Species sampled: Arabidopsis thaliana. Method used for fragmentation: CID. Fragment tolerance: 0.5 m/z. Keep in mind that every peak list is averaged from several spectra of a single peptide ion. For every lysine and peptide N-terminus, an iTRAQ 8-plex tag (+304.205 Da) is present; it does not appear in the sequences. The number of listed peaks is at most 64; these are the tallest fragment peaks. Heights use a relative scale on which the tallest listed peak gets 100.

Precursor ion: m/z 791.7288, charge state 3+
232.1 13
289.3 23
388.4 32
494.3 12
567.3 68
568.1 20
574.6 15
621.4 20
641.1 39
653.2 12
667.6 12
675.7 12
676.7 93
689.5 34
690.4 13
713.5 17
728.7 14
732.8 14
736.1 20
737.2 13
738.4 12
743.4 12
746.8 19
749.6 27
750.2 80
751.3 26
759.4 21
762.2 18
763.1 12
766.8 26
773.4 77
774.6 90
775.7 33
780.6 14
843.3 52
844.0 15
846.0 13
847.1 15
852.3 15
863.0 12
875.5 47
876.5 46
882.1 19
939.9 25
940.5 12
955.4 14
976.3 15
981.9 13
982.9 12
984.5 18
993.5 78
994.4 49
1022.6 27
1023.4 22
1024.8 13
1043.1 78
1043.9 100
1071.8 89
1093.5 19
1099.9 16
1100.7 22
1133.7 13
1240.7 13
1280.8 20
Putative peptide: FGIDPNNAFAFWDWVGGR
Certainty: very likely
Modifications: only the fixed ones
Chemical formula: C106[13C]7H153N28[15N]O28
Monoisotopic mass: 2372.1645 Da
Matched intensity: 44%
Source protein: Glucose-6-phosphate isomerase, cytosolic (PGIC, P34795)
Residues: 258-275
Residues whose order the peaks leave open: F1-N6, N7-A8, G17-R18
Labelled peaks: 232.1 is y2 | 289.3 is y3 | 388.4 is y4 | 574.6 is y5 | 641.1 is b9^2 | 667.6 is b10-H2O^2 | 676.7 is b10^2 | 689.5 is y6 | 690.4 is y6 isotope | 713.5 is y12^2 | 750.2 is b11^2 | 843.3 is b12^2 | 875.5 is y7 | 993.5 is b14^2 | 1022.6 is y8 | 1023.4 is y8 isotope | 1043.1 is b15^2 | 1071.8 is b16^2 | 1093.5 is y9 | 1133.7 is b8 | 1240.7 is y10 | 1280.8 is b9